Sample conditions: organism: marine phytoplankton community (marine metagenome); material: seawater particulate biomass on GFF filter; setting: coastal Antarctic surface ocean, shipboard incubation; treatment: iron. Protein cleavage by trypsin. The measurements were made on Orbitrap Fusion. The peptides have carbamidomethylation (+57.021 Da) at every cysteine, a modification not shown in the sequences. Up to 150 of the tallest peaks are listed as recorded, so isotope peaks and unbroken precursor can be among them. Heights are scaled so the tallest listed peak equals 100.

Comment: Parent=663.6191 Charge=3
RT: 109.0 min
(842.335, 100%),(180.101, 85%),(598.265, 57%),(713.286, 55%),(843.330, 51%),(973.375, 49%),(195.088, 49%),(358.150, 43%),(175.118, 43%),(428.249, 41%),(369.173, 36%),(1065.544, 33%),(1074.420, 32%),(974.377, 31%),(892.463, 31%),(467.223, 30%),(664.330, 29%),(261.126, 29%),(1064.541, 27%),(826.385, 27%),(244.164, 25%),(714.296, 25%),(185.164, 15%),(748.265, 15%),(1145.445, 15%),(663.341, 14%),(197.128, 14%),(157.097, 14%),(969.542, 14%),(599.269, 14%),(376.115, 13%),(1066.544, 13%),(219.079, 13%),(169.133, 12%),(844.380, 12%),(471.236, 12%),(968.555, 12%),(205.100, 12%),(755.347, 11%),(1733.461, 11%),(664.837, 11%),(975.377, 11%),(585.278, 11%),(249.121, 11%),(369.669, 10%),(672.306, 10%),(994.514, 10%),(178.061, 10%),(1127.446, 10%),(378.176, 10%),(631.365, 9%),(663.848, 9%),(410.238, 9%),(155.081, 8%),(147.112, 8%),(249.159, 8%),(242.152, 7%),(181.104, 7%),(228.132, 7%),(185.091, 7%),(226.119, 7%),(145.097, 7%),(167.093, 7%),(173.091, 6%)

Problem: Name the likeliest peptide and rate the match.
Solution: GHYLNSTAATMEDMYER
Certainty: confident, 99%

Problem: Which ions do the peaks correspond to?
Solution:
mz,ion
175.118,y1
467.223,y3
598.265,y4
713.286,y5
842.335,y6
973.375,y7
1074.420,y8
1145.445,y9
195.088,b2
358.150,b3
471.236,b4
585.278,b5
672.306,b6
844.380,b8
1127.446,y9-H2O
755.347,b7-H2O
378.176,b7-H2O^2
826.385,b8-H2O
167.093,a2
145.097,int(TA-CO)
155.081,int(TA-H2O)
173.091,int(TA)
228.132,int(LN)
376.115,int(MED)
599.269,y4 M+1
714.296,y5 M+1
843.330,y6 M+1
974.377,y7 M+1
975.377,y7 M+2

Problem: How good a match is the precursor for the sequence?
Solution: Expected m/z 663.6207; deviation -2.5 ppm.